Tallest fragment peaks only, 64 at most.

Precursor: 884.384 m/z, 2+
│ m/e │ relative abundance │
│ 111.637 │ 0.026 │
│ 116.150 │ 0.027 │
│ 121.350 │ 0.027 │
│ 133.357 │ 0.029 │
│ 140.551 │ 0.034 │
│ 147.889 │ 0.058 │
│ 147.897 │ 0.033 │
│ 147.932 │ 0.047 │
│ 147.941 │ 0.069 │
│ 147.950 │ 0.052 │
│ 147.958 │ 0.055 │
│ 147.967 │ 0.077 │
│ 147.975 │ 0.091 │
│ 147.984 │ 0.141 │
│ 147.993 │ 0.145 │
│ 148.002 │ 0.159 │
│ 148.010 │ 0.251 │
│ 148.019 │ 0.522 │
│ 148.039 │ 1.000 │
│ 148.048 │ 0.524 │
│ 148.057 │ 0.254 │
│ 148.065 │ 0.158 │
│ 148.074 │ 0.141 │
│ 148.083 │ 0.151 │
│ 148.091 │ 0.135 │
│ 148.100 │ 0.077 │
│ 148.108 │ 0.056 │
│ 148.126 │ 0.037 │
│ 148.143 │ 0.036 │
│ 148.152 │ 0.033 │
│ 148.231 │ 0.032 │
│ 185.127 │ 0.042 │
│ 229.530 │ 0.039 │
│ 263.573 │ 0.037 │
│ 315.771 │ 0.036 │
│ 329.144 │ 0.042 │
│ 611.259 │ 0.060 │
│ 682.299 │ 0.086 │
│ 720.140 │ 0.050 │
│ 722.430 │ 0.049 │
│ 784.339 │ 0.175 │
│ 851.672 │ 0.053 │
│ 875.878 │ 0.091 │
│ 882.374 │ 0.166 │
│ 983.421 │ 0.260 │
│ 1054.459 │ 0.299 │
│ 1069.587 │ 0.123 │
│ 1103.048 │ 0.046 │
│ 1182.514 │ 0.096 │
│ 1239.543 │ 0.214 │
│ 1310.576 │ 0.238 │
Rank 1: AEAGEAGQATAEAEC(cam)HR(+10) (99%)
PTMs: carbamidomethylation on C15 and a heavy SILAC label on R17; Chemical formula: C62[13C]6H108N20[15N]4O29S; Share of listed intensity explained: 25%; Bond coverage: 11 of 16; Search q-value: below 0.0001; Protein: Probable bifunctional dTTP/UTP pyrophosphatase/methyltransferase protein (ASMTL, O95671); Organism: Homo sapiens
Explained peaks:
- y1, 185.127
- b4, 329.144
- y4, 611.259
- y5, 682.299
- y15++, 784.339
- y7, 882.374
- y8, 983.421
- y9, 1054.459
- y10, 1182.514
- y11, 1239.543
- y12, 1310.576

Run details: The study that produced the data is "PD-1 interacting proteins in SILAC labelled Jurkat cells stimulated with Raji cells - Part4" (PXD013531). The sample is from Homo sapiens. The sample was digested using trypsin. The instrument used was Orbitrap Fusion Lumos. The peak lists were processed by MaxQuant, which moves fragments of known charge to their 1+ m/z.